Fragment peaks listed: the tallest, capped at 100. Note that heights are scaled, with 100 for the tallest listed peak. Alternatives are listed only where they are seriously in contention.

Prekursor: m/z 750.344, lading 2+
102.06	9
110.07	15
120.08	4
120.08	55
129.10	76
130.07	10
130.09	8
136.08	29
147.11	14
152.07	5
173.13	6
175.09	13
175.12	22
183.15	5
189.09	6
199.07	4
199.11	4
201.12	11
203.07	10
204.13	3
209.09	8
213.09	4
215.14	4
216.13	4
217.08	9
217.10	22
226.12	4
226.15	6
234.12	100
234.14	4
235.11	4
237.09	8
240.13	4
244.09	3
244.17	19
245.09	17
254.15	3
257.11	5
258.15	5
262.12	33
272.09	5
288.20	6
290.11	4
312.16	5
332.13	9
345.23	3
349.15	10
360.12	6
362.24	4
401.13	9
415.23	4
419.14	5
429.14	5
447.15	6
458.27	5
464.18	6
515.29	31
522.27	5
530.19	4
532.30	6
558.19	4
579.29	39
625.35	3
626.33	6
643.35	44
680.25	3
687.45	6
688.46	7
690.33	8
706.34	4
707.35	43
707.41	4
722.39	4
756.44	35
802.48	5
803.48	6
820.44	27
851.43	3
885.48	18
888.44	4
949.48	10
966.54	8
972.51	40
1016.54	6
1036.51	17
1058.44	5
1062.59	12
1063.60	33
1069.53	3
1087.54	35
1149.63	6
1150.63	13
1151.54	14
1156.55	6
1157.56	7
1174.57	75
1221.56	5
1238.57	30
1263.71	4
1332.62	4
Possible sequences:
1. NFSDSEIQGSM(+15.99)LR 99%
Mods: oxidation on M11
Monoisotopic mass: 1498.6722 Da
Share of listed intensity explained: 57%
Neutral mass: 1498.673 Da
Assigned peaks: E immonium 102.06; F immonium 120.08; y1 175.12; a2 234.12; b2-NH3 245.09; b2 262.12; y2 288.20; b3-NH3 332.13; b3 349.15; SDSE internal 419.14; b4-NH3 447.15; y4-CH4SO 458.27; b4 464.18; y5-CH4SO 515.29; y4 522.27; y5 579.29; y6-CH4SO 643.35; b6 680.25; y6-NH3 690.33; y6 707.35; y7-CH4SO 756.44; y7 820.44; y8-CH4SO 885.48; y8 949.48; y9-CH4SO 972.51; y9 1036.51; y10-CH4SO 1087.54; y10 1151.54; y11-CH4SO 1174.57; y11 1238.57

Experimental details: The origin of the sample is Borreliella burgdorferi. Sample details: run type: fraction series; strain: B31-5A4; extract: total proteome, high pH reversed-phase fractionation; fraction: fraction 11.